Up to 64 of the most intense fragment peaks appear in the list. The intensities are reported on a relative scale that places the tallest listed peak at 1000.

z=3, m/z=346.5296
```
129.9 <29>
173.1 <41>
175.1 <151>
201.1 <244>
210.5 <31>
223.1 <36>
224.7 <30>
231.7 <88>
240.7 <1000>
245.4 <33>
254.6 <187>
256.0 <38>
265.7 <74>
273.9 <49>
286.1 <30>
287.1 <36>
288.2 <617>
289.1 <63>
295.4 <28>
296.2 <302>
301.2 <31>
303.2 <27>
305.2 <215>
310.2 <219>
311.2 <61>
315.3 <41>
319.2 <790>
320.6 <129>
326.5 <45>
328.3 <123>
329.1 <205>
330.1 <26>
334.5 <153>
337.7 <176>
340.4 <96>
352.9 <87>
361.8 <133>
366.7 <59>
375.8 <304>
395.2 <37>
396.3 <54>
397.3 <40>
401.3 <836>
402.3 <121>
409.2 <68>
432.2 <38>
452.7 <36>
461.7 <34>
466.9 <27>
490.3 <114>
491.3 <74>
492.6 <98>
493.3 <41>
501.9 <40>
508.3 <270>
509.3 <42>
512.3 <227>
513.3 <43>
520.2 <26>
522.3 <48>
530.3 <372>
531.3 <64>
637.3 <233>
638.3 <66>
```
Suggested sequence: DGHVVELLR (confident)
Neutral mass: 1036.567 Da
Order not shown by the fragments: none
Fragment ions:
| m/z | ion |
|---|---|
| 175.1 | y1 |
| 288.2 | y2 |
| 401.3 | y3 |
| 201.1 | y3²⁺ |
| 530.3 | y4 |
| 265.7 | y4²⁺ |
| 315.3 | y5²⁺ |
| 461.7 | y8²⁺ |
| 173.1 | b2 |
| 310.2 | b3 |
| 409.2 | b4 |
| 508.3 | b5 |
| 254.6 | b5²⁺ |
| 637.3 | b6 |
| 319.2 | b6²⁺ |
| 375.8 | b7²⁺ |
| 512.3 | y4-H2O |
| 490.3 | b5-H2O |
| 402.3 | y3 M+1 |
| 509.3 | b5 M+1 |
| 531.3 | y4 M+1 |
| 638.3 | b6 M+1 |

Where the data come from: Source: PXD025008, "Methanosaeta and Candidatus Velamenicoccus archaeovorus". The sample: run type: fraction series; organism: Methanosaeta and Candidatus Velamenicoccus archaeovorus (enrichment culture); material: cells; medium: methanogenic medium with limonene as carbon source; extract: 10 000 S pellet (10kS cells); fraction: gel slice 02. Proteolysis was carried out with trypsin. Acquisition: CID on LTQ Orbitrap Velos. Fragment m/z values are accurate only to about 0.5.